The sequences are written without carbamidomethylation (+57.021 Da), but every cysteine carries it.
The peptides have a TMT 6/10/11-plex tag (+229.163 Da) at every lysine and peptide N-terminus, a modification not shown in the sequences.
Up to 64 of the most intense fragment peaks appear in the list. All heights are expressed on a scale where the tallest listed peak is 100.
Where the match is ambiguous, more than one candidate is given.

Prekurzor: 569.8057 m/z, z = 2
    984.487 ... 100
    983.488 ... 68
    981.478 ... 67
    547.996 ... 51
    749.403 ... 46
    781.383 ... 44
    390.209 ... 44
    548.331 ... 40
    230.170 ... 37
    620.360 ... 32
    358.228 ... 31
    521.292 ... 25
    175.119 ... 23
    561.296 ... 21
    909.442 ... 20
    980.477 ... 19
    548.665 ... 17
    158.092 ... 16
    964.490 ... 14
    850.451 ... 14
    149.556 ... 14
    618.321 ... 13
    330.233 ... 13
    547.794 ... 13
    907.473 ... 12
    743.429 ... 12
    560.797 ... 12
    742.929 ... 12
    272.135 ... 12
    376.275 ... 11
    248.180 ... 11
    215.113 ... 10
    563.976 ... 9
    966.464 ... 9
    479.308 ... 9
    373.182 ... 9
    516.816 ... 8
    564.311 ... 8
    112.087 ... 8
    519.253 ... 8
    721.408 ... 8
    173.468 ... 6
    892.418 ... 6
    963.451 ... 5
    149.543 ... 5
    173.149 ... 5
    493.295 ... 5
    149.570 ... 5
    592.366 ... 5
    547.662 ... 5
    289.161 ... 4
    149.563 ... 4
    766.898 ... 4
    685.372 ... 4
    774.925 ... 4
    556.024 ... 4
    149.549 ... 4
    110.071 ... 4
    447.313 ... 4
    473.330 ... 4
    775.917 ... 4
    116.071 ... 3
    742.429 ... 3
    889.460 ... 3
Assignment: QYVETGGR (0.99)
Formula: C46[13C]4H80N13[15N]O16; Theoretical neutral mass: 1137.5981 Da; Bonds covered: 7 of 7; Taxon: Chaetomium thermophilum; Residues the ladder does not order: none
Identified fragments: 112.087 = Imm-R-NH3, 158.092 = y1-NH3, 175.119 = y1, 215.113 = y2-NH3, 230.170 = tag ion, 272.135 = y3-NH3, 289.161 = y3, 330.233 = a1, 358.228 = b1, 373.182 = y4-NH3, 390.209 = y4, 493.295 = a2, 519.253 = y5, 521.292 = b2, 560.797 = precursor-H2O++, 561.296 = precursor-NH3++, 592.366 = a3, 618.321 = y6, 620.360 = b3, 721.408 = a4, 749.403 = b4, 781.383 = y7, 850.451 = b5, 889.460 = b6-H2O, 907.473 = b6, 964.490 = b7

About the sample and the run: Organism of origin: Thermochaetoides thermophila. The sample: strain: CGMCC 3.17990; material: mycelium; medium: CCM medium; time: 3 days growth; temperature: 30, 50 and 55 °C mixed in one TMT set; fraction: 13. Digest: trypsin. MS/MS on Q Exactive Plus, fragmentation by HCD.